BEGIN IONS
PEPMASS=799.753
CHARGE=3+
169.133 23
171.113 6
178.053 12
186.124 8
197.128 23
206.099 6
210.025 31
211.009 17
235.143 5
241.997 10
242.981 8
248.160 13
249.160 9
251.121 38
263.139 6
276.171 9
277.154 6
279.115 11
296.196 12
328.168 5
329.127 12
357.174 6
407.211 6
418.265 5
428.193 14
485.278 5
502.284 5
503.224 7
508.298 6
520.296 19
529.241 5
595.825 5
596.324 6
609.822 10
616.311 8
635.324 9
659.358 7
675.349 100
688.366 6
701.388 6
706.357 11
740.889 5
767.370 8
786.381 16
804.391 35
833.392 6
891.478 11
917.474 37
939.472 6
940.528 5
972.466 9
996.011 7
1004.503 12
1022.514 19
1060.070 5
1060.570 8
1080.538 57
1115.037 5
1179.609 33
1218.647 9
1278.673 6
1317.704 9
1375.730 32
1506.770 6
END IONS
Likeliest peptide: MFKLDAGKMPVVYLEPC[Carbamidomethyl]AVTK
Match confidence: 99%
Modifications: carbamidomethylation on C17
Calculated mass: 2396.2306 Da
Share of listed intensity explained: 82%
Taxon: Mus musculus
Observed mass: 2396.237 Da
Order not shown by the fragments: M1-F2, G7-K8, P16-C17, A18-V19, T20-K21
Peak labels: 169.133 internal PV-CO, 171.113 internal AV, 186.124 internal GK, 197.128 internal PV, 235.143 internal VY-CO, 248.160 y2, 249.160 internal YL-CO, 251.121 a2, 263.139 internal VY, 276.171 internal FK, 277.154 internal YL, 279.115 b2, 296.196 internal PVV, 328.168 internal MPV, 329.127 internal PC[Carbamidomethyl]A, 357.174 internal LDAG, 407.211 b3, 418.265 y4, 428.193 internal PC[Carbamidomethyl]AV, 502.284 b4-H2O, 520.296 b4, 529.241 internal PC[Carbamidomethyl]AVT, 609.822 b11++, 635.324 b5, 659.358 b12++, 675.349 y6, 688.366 y12++, 701.388 internal PVVYLE, 706.357 b6, 740.889 b13++, 786.381 y7-H2O, 804.391 y7, 891.478 b8, 917.474 y8, 939.472 y17++, 996.011 y18++, 1004.503 b9-H2O, 1022.514 b9, 1060.070 y19++, 1060.570 y19++ 13C, 1080.538 y9, 1179.609 y10, 1218.647 b11, 1278.673 y11, 1317.704 b12, 1375.730 y12, 1506.770 y13

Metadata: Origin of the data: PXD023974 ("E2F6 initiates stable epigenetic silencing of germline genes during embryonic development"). Sampled organism(s): Mus musculus. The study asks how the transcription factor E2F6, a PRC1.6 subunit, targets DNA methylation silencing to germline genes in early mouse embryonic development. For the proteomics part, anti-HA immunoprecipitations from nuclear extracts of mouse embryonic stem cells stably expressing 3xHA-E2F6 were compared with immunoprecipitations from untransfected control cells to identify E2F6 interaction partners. Anti-HA microbead immunoprecipitation from 1 mg nuclear extract, SDS elution, methanol/ammonium acetate precipitation, trypsin digestion; nanoLC-MS/MS on EASY-nLC 1000 with Q Exactive Plus, 160 min gradient; Mascot/Proline identification, spectral count quantification. Experimental condition: strain: E14TG2a embryonic stem cells; material: nuclear extract; genotype: 3xHA-E2F6 expressing; treatment: anti-HA immunoprecipitation. These spectra were measured on Q Exactive Plus.